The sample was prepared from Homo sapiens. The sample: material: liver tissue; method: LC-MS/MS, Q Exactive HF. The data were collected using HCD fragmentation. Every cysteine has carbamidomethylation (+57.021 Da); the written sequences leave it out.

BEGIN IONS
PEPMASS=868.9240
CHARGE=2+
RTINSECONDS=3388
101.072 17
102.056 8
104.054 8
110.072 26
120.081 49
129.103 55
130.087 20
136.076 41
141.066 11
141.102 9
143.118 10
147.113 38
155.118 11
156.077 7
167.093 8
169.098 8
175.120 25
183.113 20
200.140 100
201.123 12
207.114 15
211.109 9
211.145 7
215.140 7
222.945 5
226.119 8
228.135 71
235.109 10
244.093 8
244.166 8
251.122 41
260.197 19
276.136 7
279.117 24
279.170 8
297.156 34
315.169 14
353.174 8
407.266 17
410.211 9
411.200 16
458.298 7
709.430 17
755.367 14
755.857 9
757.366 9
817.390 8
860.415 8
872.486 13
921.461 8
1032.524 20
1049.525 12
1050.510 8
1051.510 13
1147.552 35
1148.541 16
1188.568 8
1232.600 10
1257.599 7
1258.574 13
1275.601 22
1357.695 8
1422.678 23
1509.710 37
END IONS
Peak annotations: 147.11 y1 +K | 260.20 y2 +L | 407.27 y3 +F | 709.43 y6 +SSK | 872.49 y7 +Y | 1032.52 y8 +C | 1147.55 y9 +D | 1275.60 y10 +Q | 1422.68 y11 +F | 1509.71 y12 +S | 755.37 y12^2 | 228.14 b2 +NL | 315.17 b3 +S | 129.10 y1-H2O | 130.09 y1-NH3 | 1257.60 y10-H2O | 1258.57 y10-NH3 | 211.11 b2-NH3 | 297.16 b3-H2O | 200.14 a2 | 860.42 precursor-NH3^2 | 183.11 internal LS-H2O | 201.12 internal LS | 207.11 internal SF-CO | 235.11 internal SF | 244.09 internal QD | 276.14 internal FQ | 101.07 immonium Q | 120.08 immonium F | 136.08 immonium Y
Plausible peptides:
1) NLSFQDCYSSKFLK [0.99]
Error: +5.5 ppm
Share of listed intensity explained: 66%
Backbone bonds with an ion: 10 of 13
Organism: Homo sapiens
Observed mass: 1735.833 Da
Order not shown by the fragments: N1-L2, S9-K11